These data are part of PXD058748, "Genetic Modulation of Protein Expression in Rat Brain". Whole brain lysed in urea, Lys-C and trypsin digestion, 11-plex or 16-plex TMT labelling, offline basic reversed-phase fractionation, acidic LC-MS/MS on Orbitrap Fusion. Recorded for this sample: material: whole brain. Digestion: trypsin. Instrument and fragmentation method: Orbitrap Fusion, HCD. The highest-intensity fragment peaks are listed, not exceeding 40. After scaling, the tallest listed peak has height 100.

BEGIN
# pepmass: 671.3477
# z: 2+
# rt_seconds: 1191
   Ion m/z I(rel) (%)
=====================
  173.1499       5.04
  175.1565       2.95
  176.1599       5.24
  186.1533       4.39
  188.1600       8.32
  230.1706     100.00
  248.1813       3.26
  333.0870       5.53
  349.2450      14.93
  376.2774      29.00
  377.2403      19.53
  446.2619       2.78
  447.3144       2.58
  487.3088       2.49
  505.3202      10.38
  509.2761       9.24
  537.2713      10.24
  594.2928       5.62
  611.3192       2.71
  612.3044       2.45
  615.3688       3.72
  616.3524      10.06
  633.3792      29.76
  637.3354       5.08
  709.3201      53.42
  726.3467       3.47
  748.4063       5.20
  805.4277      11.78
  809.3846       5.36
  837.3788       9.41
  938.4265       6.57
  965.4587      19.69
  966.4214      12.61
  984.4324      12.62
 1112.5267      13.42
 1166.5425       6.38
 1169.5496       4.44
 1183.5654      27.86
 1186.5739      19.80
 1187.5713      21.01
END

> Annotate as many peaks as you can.
376.2774 is y_1, 505.3202 is y_2, 633.3792 is y_3, 748.4063 is y_4, 805.4277 is y_5, 965.4587 is y_6, 377.2403 is b_1, 537.2713 is b_2, 594.2928 is b_3, 709.3201 is b_4, 837.3788 is b_5, 966.4214 is b_6, 487.3088 is y_2-H2O, 615.3688 is y_3-H2O, 616.3524 is y_3-NH3, 349.2450 is a_1, 509.2761 is a_2, 809.3846 is a_5, 938.4265 is a_6, 333.0870 is int C(cam)GD, 230.1706 is cleaved tag

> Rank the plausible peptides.
(tmt)-FC(cam)GDQEK(tmt) (0.99)

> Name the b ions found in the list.
b1, b2, b3, b4, b5 and b6.